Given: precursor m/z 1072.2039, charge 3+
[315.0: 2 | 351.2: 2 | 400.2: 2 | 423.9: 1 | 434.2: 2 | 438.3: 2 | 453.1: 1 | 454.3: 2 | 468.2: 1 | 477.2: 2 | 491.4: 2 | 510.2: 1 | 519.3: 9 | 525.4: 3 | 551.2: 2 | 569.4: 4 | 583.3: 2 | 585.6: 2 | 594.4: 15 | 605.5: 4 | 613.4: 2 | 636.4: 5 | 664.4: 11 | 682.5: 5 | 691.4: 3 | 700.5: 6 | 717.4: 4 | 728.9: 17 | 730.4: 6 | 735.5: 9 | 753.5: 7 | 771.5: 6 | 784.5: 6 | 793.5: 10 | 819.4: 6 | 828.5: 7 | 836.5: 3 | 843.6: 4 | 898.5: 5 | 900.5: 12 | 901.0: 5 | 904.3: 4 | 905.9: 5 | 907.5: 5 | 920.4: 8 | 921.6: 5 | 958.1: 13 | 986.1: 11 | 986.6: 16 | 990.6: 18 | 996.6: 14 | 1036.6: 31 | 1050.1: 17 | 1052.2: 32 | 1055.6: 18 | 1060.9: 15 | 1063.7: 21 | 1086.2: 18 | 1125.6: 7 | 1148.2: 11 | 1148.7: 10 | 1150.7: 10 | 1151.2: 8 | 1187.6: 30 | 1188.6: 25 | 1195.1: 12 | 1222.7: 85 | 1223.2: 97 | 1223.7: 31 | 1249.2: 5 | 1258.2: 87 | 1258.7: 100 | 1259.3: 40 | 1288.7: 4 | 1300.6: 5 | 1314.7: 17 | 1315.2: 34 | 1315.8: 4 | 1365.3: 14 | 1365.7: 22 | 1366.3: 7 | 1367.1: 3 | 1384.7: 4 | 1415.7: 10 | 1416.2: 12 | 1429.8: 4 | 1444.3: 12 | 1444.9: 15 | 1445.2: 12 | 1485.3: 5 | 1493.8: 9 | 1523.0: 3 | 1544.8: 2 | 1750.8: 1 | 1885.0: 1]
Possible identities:
#1 VEVGTTLAGSEVTGTQVERIPAVTGNEPGSCR (99%)
Error: -1.1 ppm
Protein match: Carboxysome shell protein (BAE27_10680, A0A1E7YL28)
Position in protein: 192-223
Species: Acidithiobacillus caldus
Order taken from the database: V1-E2, G14-V17, P21-V23, G25-E27, P28-R32
Peak annotations: 519.3: y5 | 569.4: b6-H2O | 594.4: y12 2+ | 682.5: b7-H2O | 700.5: b7 | 728.9: y14 2+ | 753.5: b8-H2O | 771.5: b8 | 793.5: y15 2+ | 819.4: y8 | 828.5: b9 | 920.4: y9 | 921.6: y9 isotope | 986.1: y19 2+ | 996.6: y30 3+ | 1036.6: y20 2+ | 1086.2: y21 2+ | 1125.6: b12-H2O | 1148.2: b23 2+ | 1150.7: y22 2+ | 1187.6: y12 | 1188.6: y12 isotope | 1222.7: y24 2+ | 1249.2: y25-H2O 2+ | 1258.2: y25 2+ | 1300.6: y13 | 1314.7: y26 2+ | 1365.3: y27 2+ | 1384.7: b15-H2O | 1415.7: y28 2+ | 1444.3: y29 2+ | 1493.8: y30 2+

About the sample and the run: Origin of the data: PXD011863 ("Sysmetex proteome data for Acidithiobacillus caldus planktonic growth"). The specimen is from Acidithiobacillus caldus. Sample details: material: planktonic cells. Proteins were subjected to digestion with trypsin. Data were collected on LTQ Orbitrap Elite. Expect fragment mass errors of up to 0.5 m/z.